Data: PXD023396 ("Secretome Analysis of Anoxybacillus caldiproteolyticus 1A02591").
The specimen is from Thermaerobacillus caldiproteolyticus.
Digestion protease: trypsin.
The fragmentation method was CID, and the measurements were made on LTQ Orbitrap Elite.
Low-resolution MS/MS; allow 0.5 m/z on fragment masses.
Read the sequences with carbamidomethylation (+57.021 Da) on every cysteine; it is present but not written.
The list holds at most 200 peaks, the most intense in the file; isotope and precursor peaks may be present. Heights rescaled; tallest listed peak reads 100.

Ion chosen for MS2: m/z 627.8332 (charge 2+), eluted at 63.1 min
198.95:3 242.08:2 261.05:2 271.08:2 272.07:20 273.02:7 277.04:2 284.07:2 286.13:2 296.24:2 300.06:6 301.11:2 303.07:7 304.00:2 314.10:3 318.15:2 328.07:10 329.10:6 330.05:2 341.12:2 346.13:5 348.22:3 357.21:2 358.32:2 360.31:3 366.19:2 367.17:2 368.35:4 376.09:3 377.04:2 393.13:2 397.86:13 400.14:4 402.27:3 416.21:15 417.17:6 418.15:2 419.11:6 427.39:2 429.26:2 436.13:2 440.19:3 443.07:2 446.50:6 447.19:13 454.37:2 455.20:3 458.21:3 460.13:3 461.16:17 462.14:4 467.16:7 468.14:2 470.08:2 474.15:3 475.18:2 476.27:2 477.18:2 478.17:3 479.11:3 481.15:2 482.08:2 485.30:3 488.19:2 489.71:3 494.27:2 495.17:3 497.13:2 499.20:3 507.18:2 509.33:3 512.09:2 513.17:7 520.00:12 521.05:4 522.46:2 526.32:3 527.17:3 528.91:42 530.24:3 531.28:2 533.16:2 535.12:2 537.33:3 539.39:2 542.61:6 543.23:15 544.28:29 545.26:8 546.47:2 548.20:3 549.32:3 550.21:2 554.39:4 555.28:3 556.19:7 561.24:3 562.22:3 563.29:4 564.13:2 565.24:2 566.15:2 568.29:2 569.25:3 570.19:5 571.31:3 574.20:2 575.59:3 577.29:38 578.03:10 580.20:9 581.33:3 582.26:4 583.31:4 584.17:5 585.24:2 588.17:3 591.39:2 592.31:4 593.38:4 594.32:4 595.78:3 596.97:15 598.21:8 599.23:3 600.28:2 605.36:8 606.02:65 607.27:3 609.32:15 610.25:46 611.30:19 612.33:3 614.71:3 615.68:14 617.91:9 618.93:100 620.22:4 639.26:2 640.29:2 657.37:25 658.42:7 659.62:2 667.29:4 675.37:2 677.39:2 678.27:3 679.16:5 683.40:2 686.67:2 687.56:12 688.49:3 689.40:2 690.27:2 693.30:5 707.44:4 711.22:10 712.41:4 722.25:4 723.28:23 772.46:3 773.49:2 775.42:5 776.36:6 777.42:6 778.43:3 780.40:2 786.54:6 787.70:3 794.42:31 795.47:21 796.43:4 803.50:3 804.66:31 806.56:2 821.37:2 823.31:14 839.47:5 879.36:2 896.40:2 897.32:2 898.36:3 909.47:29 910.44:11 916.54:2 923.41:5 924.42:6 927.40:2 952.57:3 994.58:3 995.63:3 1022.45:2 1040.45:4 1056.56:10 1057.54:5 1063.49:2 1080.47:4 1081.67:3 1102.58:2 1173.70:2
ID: TPFDHIQLQR, 99%
Elemental formula: C56H87N17O16 | Monoisotopic mass: 1253.6517 Da | Mass error: +0.1 ppm | Matched intensity: 36% | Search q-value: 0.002 | Source protein: Phosphoglycerol transferase MdoB-like AlkP superfamily enzyme (HNR31_000223, A0A7W0BWI9) | Protein's organism: Thermaerobacillus caldiproteolyticus | Precursor neutral mass: 1253.652 Da
Marked peaks: 303.07 is y2, 416.21 is y3, 544.28 is y4, 657.37 is y5, 794.42 is y6, 397.86 is y6 2+, 909.47 is y7, 1056.56 is y8, 528.91 is y8 2+, 577.29 is y9 2+, 346.13 is b3, 461.16 is b4, 711.22 is b6, 839.47 is b7, 1080.47 is b9, 526.32 is y4-H2O, 777.42 is y6-NH3, 328.07 is b3-H2O, 580.20 is b5-H2O, 693.30 is b6-H2O, 318.15 is a3, 618.93 is p-H2O 2+, 462.14 is b4 M+1, 545.26 is y4 M+1, 581.33 is b5-H2O M+1, 658.42 is y5 M+1, 712.41 is b6 M+1, 778.43 is y6-NH3 M+1, 910.44 is y7 M+1, 1057.54 is y8 M+1